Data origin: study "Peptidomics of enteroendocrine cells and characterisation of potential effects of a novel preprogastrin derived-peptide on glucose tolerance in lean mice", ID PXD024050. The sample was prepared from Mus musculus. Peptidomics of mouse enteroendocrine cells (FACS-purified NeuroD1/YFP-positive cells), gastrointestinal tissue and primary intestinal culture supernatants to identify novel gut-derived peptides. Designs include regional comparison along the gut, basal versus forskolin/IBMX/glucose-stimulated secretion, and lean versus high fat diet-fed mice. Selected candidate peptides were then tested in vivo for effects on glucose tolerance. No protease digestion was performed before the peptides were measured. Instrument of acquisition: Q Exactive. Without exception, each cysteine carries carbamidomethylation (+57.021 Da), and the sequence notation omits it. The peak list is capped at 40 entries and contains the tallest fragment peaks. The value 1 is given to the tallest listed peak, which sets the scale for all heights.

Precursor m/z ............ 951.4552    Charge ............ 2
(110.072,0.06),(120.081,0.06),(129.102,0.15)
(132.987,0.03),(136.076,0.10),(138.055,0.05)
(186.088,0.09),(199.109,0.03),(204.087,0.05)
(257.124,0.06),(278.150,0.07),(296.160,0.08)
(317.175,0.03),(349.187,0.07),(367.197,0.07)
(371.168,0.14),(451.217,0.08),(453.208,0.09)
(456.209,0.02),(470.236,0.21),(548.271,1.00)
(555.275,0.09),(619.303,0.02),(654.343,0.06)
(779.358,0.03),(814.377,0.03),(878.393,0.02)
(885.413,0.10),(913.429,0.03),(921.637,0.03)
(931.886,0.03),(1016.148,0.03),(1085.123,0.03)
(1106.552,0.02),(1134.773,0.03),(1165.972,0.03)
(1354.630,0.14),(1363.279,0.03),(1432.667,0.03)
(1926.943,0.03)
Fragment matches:
imm Y 136.08
b2 186.09
int(PT) 199.11
b3 257.12
int(PPT-H2O) 278.15
int(PPT) 296.16
int(APPT) 367.20
b4 371.17
y4 451.22
b5-NH3 453.21
int(PAGTE) 456.21
b5 470.24
y5 548.27
int(PAGTEV) 555.28
y6 619.30
b9-NH3 779.36
y8 878.39
b12-NH3 1106.55
b14 1354.63
y14 1432.67
Leading candidate: NAANVPAGTEVVCAPPTAY, probability 90%
Chemical formula: C82H128N22O28S; Calculated mass: 1900.8989 Da; Matched intensity: 71%; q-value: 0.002; Taxon: Mus musculus; Measured neutral mass: 1900.896 Da; Stretches of unproven order: N1-A2, P6-V11, V12-C13, P16-Y19